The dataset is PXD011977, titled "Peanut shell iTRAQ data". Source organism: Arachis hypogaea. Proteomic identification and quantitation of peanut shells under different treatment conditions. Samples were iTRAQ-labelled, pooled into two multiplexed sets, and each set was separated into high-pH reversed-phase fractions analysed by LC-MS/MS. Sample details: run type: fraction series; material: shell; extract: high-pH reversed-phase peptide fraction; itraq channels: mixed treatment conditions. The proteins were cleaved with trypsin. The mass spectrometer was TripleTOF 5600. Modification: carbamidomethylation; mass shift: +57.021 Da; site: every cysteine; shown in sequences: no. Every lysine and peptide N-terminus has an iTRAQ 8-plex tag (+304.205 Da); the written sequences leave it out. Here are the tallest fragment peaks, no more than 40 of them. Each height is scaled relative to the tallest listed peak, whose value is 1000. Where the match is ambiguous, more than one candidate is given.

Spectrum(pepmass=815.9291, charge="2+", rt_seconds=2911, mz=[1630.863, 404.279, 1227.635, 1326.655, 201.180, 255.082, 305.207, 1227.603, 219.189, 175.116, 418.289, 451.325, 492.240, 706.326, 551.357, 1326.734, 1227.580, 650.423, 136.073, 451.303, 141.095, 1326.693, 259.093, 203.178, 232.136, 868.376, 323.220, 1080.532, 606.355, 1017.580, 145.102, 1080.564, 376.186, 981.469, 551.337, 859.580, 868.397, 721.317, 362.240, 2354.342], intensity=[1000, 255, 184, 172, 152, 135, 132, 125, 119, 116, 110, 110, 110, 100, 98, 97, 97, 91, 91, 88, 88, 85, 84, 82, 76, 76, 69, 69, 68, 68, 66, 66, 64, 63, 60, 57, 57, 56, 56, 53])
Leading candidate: VFVIFGGDTSER (confidence 99%)
PTMs: only the fixed ones
Theoretical neutral mass: 1629.8669 Da
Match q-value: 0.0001
Residues the ladder does not order: G6-D8, T9-E11
Matched peaks:
404.279 b1
1227.603 y11
175.116 y1
492.240 y4
551.357 b2
650.423 b3
868.376 y8
1080.532 y10
981.469 y9
721.317 y7